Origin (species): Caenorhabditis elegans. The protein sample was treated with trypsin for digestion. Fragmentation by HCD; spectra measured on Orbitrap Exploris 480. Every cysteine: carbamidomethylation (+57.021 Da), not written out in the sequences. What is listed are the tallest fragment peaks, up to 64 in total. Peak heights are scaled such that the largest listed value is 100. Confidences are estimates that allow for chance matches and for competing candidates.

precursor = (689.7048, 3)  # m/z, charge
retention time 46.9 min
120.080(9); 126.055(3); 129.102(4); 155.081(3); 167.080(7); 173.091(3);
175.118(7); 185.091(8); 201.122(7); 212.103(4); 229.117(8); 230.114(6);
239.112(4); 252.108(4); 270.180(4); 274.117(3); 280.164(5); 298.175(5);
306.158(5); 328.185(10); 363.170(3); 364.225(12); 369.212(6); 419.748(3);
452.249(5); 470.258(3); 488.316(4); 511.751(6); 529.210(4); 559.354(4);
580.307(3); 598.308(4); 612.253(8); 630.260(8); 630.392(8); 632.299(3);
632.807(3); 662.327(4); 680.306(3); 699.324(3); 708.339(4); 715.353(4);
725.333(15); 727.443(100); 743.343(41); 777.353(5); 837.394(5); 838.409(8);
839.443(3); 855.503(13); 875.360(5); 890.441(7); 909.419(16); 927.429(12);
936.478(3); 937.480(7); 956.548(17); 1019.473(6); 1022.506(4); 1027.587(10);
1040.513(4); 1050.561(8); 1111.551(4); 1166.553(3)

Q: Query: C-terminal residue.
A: It is arginine (R).

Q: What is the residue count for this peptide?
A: The peptide has 19 residues.

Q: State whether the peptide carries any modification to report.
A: No modification to report.

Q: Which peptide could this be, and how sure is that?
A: HNNYTIPSIATQPAASLIR 99%

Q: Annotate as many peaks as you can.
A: 727.443 y7, 743.343 b6, 956.548 y9, 909.419 b8-H2O, 725.333 b6-H2O, 855.503 y8, 364.225 y7++, 927.429 b8, 1027.587 y10, 630.392 y6, 612.253 b5-H2O, 185.091 internal-PS, 630.260 b5, 167.080 internal-PS-H2O, 890.441 b17++, 201.122 internal-SI, 175.118 y1, 230.114 internal-TQ, 511.751 b9-H2O++, 369.212 internal-PSIA, 280.164 internal-IPS-H2O, 298.175 internal-IPS, 488.316 y4, 715.353 a6, 529.210 b4, 1022.506 b9-H2O, 212.103 internal-TQ-H2O, 252.108 b2, 1040.513 b9, 559.354 y5, 1111.551 b10, 470.258 y9-NH3++, 173.091 internal-AT, 363.170 b6-H2O++, 155.081 internal-AT-H2O

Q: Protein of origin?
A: Serine/threonine-protein kinase plk-1 (plk-1, P34331), residues 249 to 267.

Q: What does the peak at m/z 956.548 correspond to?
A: Peak at m/z 956.548, assigned y9: the last 9 residues (TQPAASLIR), charge 1+.

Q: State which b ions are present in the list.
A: b2, b4, b5, b6, b8, b9, b10 and b17.